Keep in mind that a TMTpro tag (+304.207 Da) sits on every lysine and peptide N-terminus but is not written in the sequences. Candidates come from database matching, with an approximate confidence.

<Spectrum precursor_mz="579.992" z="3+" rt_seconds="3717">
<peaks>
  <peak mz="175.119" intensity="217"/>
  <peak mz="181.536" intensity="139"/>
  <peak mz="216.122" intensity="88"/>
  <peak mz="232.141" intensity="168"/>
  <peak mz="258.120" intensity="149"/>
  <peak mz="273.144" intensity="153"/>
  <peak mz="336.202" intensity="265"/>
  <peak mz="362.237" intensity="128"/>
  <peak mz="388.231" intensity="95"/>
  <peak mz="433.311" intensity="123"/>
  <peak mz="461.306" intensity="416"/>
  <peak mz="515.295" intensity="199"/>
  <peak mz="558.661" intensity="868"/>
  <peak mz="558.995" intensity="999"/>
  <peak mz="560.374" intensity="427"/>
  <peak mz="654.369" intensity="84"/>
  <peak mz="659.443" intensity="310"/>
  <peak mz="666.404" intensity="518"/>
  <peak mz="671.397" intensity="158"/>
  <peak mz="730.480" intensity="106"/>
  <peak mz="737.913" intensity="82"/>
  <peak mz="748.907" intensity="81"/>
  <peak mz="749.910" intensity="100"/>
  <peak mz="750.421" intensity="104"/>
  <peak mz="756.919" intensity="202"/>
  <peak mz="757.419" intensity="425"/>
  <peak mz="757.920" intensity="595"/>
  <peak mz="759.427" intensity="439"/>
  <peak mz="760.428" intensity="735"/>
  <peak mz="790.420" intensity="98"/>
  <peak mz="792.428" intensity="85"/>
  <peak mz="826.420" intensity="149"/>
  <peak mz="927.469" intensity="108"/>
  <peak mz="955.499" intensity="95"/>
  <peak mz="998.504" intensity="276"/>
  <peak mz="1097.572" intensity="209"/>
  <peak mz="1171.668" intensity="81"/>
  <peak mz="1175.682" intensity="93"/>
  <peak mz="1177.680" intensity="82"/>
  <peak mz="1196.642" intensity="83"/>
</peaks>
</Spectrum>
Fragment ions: 175.119 = y1+ +R, 232.141 = y2+ +G, 362.237 = b1+ +G, 461.306 = b2+ +V, 560.374 = b3+ +V, 659.443 = b4+ +V, 730.480 = b5+ +A, 515.295 = y5-CH4SO+, 671.397 = b11-H2O++, 433.311 = a2+, 558.661 = p-CH4SO+++, 558.995 = p-CH4SO+++ isotope
First choice: GVVVATGDRTVM[+15.9949]GR
How sure: 0.99
Calculated monoisotopic mass: 1736.9528 Da | Backbone bonds with an ion: 7 of 13 | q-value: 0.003 | Protein: Sodium/potassium-transporting ATPase subunit alpha-3 (Atp1a3, Q6PIC6) | Location: 246-259 | Organism: Mus musculus | Order not fixed by the main ion series: T6-M12

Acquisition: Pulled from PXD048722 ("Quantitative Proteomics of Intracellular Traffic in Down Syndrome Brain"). Sampled organism(s): Mus musculus. Conditions of this sample: strain: Ts65Dn x B6C3F1 offspring; material: cerebral cortex synaptic fraction; extract: Triton-insoluble synaptic fraction. Proteolysis: trypsin. The instrument in this experiment was Orbitrap Fusion.